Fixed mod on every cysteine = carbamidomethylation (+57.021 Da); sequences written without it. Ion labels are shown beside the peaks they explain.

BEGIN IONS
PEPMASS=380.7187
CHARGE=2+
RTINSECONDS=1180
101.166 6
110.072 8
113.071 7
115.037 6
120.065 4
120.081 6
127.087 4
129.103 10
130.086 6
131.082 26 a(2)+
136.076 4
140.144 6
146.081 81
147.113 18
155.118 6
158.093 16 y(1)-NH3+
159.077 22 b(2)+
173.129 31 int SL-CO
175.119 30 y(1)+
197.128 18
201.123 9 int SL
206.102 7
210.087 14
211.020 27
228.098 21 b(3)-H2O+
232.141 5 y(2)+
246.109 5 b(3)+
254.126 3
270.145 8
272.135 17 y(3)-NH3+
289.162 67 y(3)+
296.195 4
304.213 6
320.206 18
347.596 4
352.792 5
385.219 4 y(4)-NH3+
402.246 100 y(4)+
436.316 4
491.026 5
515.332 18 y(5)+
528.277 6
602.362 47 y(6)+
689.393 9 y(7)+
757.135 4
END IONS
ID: ASSLLGGR
Estimated probability: 99%
Mods: none; Chemical formula: C31H57N11O11; Monoisotopic mass: 759.4239 Da; Precursor mass error: -1.4 ppm; Source protein: Collagen alpha-1(XVIII) chain (COL18A1, P39060); Observed mass: 759.423 Da; Stretches of unproven order: none

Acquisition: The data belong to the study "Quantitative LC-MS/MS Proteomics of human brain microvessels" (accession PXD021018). Sample from Homo sapiens. Sample conditions: material: brain microvessels; extract: tryptic peptides (FASP). Digestion protease: trypsin. Which instrument and fragmentation? Q Exactive HF and HCD.